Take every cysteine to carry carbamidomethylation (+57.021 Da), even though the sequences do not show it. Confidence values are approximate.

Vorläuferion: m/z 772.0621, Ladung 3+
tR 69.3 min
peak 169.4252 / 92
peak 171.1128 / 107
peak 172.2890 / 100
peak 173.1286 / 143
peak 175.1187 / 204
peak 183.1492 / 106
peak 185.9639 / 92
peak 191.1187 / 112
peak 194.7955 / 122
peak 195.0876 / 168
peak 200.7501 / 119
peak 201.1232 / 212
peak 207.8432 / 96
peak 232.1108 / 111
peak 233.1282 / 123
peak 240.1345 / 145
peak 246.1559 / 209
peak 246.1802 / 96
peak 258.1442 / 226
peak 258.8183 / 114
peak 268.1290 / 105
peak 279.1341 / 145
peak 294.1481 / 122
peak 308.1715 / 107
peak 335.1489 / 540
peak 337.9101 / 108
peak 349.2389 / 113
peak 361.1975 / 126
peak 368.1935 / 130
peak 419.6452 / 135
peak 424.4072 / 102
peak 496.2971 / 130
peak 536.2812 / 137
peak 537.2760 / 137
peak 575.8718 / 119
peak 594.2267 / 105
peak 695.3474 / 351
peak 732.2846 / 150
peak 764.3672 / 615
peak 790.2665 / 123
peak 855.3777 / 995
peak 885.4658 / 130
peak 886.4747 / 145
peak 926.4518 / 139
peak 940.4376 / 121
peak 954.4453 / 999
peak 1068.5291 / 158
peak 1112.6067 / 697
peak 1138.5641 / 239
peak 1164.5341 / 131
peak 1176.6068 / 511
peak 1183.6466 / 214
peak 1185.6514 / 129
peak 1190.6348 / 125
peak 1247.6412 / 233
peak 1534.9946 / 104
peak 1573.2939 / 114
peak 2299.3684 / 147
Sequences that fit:
1. HGLTQSACVIAPSTLHISFM(ox)K, good, 90%
Theoretical neutral mass: 2313.1610 Da; Precursor mass error: +1.5 ppm; Bonds covered: 9 of 20; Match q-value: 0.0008
Explained peaks: [(954.4453, "b(9)"), (855.3777, "b(8)"), (1112.6067, "y(10)-CH4SO"), (1176.6068, "y(10)"), (695.3474, "b(7)"), (1138.5641, "b(11)"), (1247.6412, "y(11)"), (1183.6466, "y(11)-CH4SO"), (195.0876, "b(2)"), (926.4518, "a(9)"), (536.2812, "int PSTLH"), (537.2760, "b(5)"), (294.1481, "y(2)"), (308.1715, "b(3)")]

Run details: Peptides were generated by digestion with trypsin. Instrument: Q Exactive.